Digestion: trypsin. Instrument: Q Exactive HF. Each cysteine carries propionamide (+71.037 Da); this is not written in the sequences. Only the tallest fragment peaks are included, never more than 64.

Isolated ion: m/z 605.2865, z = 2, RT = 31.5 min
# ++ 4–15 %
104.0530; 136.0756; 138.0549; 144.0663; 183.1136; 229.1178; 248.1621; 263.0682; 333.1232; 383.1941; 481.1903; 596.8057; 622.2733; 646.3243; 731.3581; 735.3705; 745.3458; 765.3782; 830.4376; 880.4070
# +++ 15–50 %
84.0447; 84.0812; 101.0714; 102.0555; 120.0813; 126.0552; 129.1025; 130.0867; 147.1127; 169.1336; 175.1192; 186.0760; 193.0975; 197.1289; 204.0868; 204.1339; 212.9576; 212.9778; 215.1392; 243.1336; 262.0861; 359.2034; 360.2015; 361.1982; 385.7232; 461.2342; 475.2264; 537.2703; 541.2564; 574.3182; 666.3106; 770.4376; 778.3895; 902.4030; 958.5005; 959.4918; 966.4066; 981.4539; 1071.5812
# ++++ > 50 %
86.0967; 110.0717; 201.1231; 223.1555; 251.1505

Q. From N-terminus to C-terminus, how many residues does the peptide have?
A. 11 residues.

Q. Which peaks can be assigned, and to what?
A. 147.1127 [y1 +K] | 204.1339 [y2 +G] | 537.2703 [y5 +SM(ox)V] | 666.3106 [y6 +E] | 765.3782 [y7 +V] | 383.1941 [y7(2+)] | 880.4070 [y8 +D] | 981.4539 [y9 +T] | 229.1178 [b2 +EV] | 129.1025 [y1-H2O] | 130.0867 [y1-NH3] | 102.0555 [a1] | 201.1231 [a2] | 84.0447 [Imm-E-H2O] | 84.0812 [Imm-K-NH3] | 104.0530 [Imm-M]

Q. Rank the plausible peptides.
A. EVTDVESM(ox)VGK (99%)

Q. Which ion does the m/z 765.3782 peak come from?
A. It is y7 at m/z 765.3782: the last 7 residues (VESMVGK), charge 1+.

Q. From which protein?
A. Dedicator of cytokinesis 8 (DOCK8, E1BNA6), residues 450 to 460.